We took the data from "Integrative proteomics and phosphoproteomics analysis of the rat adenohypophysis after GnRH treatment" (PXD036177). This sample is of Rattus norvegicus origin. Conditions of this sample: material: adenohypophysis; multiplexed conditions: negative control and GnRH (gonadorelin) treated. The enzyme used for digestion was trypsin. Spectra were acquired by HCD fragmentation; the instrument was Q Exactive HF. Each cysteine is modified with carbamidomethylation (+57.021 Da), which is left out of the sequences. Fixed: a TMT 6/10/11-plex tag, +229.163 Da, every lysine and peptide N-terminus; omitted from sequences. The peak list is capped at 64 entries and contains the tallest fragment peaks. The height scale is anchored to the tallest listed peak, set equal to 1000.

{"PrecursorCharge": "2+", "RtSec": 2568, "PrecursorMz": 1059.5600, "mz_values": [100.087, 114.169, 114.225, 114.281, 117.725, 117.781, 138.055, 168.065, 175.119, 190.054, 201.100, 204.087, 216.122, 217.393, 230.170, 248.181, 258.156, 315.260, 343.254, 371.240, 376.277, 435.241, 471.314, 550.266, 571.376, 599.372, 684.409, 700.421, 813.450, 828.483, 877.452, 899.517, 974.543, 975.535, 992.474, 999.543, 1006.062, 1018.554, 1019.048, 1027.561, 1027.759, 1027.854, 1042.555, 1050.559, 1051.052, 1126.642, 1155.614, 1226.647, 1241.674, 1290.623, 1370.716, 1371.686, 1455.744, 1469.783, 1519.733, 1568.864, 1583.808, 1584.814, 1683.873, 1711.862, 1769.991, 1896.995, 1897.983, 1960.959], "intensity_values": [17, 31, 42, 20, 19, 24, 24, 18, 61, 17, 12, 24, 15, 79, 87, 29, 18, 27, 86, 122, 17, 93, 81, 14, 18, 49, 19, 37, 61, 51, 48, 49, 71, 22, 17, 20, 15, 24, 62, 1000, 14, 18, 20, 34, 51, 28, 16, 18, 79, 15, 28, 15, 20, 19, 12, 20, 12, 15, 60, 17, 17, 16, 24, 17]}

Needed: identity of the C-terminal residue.
Arginine, written R.

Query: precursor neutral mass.
Taking the proton mass 1.00728 off the m/z and then multiplying by 2 gives 2117.105 Da.

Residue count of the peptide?
A total of 16 residues.

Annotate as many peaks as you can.
175.119 y(1) +R
435.241 y(3) +IM(+15.99)
550.266 y(4) +D
877.452 y(7) +EVV
992.474 y(8) +D
1290.623 y(11) +AQV
1519.733 y(13) +TQ
343.254 b(1) +L
471.314 b(2) +Q
599.372 b(3) +Q
700.421 b(4) +T
828.483 b(5) +Q
899.517 b(6) +A
1126.642 b(8) +QV
1241.674 b(9) +D
1370.716 b(10) +E
1469.783 b(11) +V
1568.864 b(12) +V
1683.873 b(13) +D
258.156 y(2)-CH4SO
371.240 y(3)-CH4SO
684.409 y(6)-CH4SO
813.450 y(7)-CH4SO
1226.647 y(11)-CH4SO
1455.744 y(13)-CH4SO
1583.808 y(14)-CH4SO
1711.862 y(15)-CH4SO
315.260 a(1)
571.376 a(3)
1027.561 precursor-CH4SO++
1050.559 precursor-H2O++
1051.052 precursor-NH3++
230.170 whole tag
1584.814 y(14)-CH4SO isotope

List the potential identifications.
LQQTQAQVDEVVDIM(+15.99)R
Certainty: very strong

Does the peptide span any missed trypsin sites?
No site was missed.